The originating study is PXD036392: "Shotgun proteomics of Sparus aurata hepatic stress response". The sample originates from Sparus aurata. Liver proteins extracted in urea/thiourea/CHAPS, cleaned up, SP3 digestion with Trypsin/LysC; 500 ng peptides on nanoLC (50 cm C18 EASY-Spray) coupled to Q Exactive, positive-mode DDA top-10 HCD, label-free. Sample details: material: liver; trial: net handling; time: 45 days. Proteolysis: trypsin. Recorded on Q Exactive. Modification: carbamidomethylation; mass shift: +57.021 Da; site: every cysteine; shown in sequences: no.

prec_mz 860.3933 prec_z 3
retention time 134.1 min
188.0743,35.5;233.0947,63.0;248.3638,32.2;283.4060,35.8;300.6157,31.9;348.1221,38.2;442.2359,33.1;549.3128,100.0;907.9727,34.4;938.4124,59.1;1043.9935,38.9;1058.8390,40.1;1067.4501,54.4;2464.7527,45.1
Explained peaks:
  233.0947 a2
  348.1221 b3
  549.3128 y5
  938.4124 y8
  1067.4501 y9
Top candidate: MESFPIEEHWIIECNDGVFAR, tentative, 60%; else other, tentative, 40%
Measured neutral mass: 2578.158 Da